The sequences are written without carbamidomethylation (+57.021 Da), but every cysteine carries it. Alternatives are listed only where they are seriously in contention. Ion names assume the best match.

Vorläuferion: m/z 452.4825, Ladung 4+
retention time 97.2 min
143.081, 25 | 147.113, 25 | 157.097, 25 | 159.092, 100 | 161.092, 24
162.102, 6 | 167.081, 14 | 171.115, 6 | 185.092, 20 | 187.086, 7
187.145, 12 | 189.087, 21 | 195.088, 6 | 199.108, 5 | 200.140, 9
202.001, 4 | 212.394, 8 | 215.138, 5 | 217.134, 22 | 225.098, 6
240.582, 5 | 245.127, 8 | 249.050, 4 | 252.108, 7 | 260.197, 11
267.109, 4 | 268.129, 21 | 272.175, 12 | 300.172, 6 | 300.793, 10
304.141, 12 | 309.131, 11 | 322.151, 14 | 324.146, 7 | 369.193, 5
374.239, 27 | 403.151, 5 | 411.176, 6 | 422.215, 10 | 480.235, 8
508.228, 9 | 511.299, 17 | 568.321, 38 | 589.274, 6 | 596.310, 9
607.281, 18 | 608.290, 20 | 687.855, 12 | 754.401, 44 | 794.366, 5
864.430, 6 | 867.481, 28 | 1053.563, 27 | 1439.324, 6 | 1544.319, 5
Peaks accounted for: y1 147.113 | internal-PS-CO 157.097 | Imm-W 159.092 | internal-ST-CO 161.092 | internal-PS-H2O 167.081 | internal-TP-CO 171.115 | internal-PS 185.092 | internal-ST 189.087 | internal-GH 195.088 | internal-TP 199.108 | a2 217.134 | internal-SH 225.098 | b2 245.127 | internal-HN 252.108 | y2 260.197 | internal-WL-CO 272.175 | internal-WL 300.172 | internal-PSH-H2O 304.141 | internal-GHN 309.131 | internal-PSH 322.151 | internal-HW 324.146 | y6-NH3²⁺ 369.193 | y3 374.239 | internal-SHW 411.176 | internal-GHNL 422.215 | internal-PSHW 508.228 | y4 511.299 | y5 568.321 | internal-PSTPSH 607.281 | y11²⁺ 687.855 | y6 754.401 | y7 867.481 | y8 1053.563
Suggested sequence: FPSTPSHWLWGHNLK, probability 99%
Formula: C87H119N23O20; Calculated mass: 1805.9002 Da; Cleavages seen: 10 of 14; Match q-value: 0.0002; Order not shown by the fragments: F1-P2, S3-T4, P5-H7

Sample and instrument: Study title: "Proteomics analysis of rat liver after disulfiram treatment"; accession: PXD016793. Organism(s): Rattus norvegicus. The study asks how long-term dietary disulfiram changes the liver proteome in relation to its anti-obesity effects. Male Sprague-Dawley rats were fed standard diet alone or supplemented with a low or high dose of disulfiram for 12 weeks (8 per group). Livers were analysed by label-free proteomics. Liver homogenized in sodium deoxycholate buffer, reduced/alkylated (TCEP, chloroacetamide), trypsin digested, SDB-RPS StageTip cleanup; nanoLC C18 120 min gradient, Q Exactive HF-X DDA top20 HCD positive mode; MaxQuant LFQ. Experimental condition: strain: Sprague-Dawley; material: liver; treatment: none (standard diet alone); dose: 0 mg/kg body weight; medium: standard diet; time: 12 weeks. The peptides result from digestion with trypsin. The data were collected using HCD fragmentation.